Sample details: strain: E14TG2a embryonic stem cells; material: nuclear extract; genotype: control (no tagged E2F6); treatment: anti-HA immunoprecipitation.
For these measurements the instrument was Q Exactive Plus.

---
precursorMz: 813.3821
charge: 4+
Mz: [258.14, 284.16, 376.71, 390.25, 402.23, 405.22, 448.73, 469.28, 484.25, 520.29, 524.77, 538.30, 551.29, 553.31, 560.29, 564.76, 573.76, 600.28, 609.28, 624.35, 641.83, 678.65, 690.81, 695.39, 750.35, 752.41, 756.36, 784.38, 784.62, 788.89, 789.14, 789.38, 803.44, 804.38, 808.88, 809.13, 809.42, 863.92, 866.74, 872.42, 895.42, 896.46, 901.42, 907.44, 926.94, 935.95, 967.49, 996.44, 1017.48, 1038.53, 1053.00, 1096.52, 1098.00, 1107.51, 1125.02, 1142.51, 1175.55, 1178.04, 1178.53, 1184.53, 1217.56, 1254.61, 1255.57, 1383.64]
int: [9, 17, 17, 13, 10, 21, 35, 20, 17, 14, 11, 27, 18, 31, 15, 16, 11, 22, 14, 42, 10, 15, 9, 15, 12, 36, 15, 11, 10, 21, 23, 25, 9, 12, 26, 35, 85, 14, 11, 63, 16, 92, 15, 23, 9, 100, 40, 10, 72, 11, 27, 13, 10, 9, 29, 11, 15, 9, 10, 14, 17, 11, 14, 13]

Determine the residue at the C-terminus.
Arginine, written R.

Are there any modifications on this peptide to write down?
Yes, the following: phosphorylation on S6.

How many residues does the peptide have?
Peptide length = 33 residues.

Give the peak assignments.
[(258.14, "int KE"), (284.16, "b3"), (376.71, "y7 2+"), (390.25, "y3"), (402.23, "b9-H3PO4 2+"), (405.22, "y8 2+"), (448.73, "y9 2+"), (469.28, "b5"), (484.25, "y10 2+"), (524.77, "b12-H3PO4 2+"), (538.30, "b6-H3PO4"), (553.31, "y4"), (560.29, "b13-H3PO4 2+"), (564.76, "b12-H2O 2+"), (573.76, "b12 2+"), (600.28, "b13-H2O 2+"), (609.28, "b13 2+"), (624.35, "y5"), (641.83, "b14-H3PO4 2+"), (678.65, "y20 3+"), (690.81, "b14 2+"), (695.39, "y6"), (750.35, "y23 3+"), (752.41, "y7"), (788.89, "precursor-H3PO4 4+"), (789.14, "precursor-H3PO4 4+ isotope"), (789.38, "precursor-H3PO4 4+ 2nd isotope"), (803.44, "b9-H3PO4"), (808.88, "precursor-H2O 4+"), (809.13, "precursor-H2O 4+ isotope"), (809.42, "y8"), (863.92, "y17 2+"), (872.42, "y27 3+"), (896.46, "y9"), (901.42, "b9"), (907.44, "y18 2+"), (926.94, "y19-H2O 2+"), (935.95, "y19 2+"), (967.49, "y10"), (1017.48, "y20 2+"), (1038.53, "y11"), (1053.00, "y21 2+"), (1096.52, "y22 2+"), (1098.00, "b22-H2O 2+"), (1125.02, "y23 2+"), (1142.51, "b23 2+"), (1175.55, "y24 2+"), (1217.56, "b13"), (1254.61, "y13"), (1383.64, "y14")]

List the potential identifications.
{"SPVGKS(ph)PPATGSAYGSSQKEESAASGGAAYSKR": 0.95}